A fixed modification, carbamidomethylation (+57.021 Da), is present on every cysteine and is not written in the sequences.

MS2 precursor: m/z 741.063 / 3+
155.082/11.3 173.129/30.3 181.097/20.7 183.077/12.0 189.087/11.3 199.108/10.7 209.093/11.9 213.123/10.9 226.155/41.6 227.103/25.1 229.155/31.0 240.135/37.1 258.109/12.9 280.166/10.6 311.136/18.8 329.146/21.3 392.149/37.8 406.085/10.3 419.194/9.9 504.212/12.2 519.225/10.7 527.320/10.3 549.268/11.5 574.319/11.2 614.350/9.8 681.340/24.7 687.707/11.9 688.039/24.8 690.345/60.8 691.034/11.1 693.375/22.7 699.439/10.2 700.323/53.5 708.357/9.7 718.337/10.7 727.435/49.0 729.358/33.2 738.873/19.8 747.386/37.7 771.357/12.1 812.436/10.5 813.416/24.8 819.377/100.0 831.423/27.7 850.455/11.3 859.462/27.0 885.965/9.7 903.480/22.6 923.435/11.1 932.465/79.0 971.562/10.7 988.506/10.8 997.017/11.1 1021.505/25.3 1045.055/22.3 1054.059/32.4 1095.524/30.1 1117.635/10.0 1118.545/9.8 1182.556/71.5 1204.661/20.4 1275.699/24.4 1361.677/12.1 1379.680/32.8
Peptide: EAQKSSSIASFKDPKISTSLP
Reliability: very likely, 90%
Calculated monoisotopic mass: 2220.1638 Da
Bonds covered: 7 of 20
Protein match: Plastin-2 (Lcp1, Q61233)
Position in protein: 531-551
Species: Mus musculus
Matched peaks: {"b13(2+)": 690.345, "b7-H2O": 700.323, "y7-H2O": 727.435, "b13": 1379.680, "y2": 229.155, "b8": 831.423, "b16(2+)": 859.462, "b8-H2O": 813.416, "b13-H2O(2+)": 681.340, "b20-NH3(2+)": 1045.055, "b3": 329.146, "b14(2+)": 738.873, "b3-H2O": 311.136, "b13-H2O": 1361.677, "b2-H2O": 183.077, "b16-H2O(2+)": 850.455, "b19(2+)": 997.017, "b19-NH3(2+)": 988.506, "b7": 718.337, "PKIST internal": 527.320, "PKISTS internal": 614.350, "b11-H2O": 1118.545}

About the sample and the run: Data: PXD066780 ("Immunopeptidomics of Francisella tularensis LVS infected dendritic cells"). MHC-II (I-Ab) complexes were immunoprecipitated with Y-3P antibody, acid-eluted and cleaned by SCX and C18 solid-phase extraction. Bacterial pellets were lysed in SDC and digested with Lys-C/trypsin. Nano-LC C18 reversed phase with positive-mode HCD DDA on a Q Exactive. Data were acquired on peptides that had not been treated with a protease. Data were collected on Q Exactive.